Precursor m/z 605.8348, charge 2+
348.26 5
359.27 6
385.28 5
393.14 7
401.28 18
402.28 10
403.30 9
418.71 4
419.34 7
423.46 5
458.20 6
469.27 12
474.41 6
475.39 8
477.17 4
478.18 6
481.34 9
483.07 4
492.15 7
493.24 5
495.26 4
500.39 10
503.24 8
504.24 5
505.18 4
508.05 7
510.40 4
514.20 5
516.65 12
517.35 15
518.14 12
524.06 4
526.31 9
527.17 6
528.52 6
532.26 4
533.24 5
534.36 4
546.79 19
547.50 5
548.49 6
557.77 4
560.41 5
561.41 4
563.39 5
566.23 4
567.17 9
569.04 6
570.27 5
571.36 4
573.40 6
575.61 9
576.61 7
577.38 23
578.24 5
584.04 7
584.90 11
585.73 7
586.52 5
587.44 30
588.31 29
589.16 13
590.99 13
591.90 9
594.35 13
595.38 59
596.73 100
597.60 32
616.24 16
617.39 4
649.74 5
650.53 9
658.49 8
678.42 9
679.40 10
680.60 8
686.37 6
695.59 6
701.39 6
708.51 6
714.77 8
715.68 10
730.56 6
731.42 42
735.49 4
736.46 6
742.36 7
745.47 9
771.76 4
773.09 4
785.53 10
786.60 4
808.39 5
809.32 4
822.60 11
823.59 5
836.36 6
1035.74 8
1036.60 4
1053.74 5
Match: YSDHIPLPIR
Match probability: 0.99
Modifications: none
Elemental formula: C56H87N15O15
Precursor error: +3.7 ppm
Intensity explained: 21%
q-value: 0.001
Source protein: Chaperone protein HtpG (htpG, A0A1E7YLV1)
Position in protein: 201-210
Protein's organism: Acidithiobacillus caldus
Neutral mass: 1209.655 Da
Residues whose order the peaks leave open: Y1-H4, P6-L7, P8-R10
Fragment matches: parent-H2O^2+ = 596.73; y5 = 595.38; b5 = 616.24; b4 = 503.24; y6 = 708.51; y3 = 385.28; b7-H2O = 808.39; b5 isotope = 617.39

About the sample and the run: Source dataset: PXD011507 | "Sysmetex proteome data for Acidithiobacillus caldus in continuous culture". Taxonomy: Acidithiobacillus caldus. Sample conditions: strain: DSM 8584; genome: GCF_000175575.2; setting: axenic continuous culture, 38 °C; medium: Mackintosh basal salt medium with 5 mM potassium tetrathionate, pH 2.0. The digestion used trypsin. Fragmentation: CID; instrument: LTQ Orbitrap Elite. Fragment tolerance: 0.5 m/z.